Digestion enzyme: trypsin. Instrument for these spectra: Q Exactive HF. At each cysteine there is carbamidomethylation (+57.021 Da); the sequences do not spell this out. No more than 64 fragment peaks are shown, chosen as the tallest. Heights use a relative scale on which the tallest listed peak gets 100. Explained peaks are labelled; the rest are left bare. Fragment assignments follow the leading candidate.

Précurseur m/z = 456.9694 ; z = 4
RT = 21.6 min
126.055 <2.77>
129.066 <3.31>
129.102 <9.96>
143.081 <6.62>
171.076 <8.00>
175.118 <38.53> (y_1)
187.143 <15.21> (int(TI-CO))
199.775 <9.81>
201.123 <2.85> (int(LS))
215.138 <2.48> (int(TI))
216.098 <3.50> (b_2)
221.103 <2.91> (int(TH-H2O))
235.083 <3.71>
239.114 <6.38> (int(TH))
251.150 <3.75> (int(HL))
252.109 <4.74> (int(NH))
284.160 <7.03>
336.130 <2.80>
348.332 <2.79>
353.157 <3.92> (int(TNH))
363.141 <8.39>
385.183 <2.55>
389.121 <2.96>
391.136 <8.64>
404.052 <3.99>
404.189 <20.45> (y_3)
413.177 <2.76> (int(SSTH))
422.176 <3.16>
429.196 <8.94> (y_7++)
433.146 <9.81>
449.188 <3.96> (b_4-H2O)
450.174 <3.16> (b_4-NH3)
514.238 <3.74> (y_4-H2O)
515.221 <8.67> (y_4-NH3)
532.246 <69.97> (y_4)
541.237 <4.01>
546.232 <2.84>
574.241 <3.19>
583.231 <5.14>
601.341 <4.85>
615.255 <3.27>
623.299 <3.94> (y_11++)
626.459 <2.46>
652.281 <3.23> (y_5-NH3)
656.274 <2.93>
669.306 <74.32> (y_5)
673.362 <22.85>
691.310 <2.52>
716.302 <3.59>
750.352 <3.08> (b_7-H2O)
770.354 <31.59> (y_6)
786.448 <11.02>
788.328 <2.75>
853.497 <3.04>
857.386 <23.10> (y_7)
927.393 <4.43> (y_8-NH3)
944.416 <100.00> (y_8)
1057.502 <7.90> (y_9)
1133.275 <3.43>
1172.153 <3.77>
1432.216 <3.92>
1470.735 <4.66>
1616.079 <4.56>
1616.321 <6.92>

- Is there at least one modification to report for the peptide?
  Negative.

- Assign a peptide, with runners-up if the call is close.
  NTNHLSTISSTHQNDR (99%)

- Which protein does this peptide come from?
  Arrestin_C domain-containing protein (A0A3Q0KKE8), residues 4 to 19.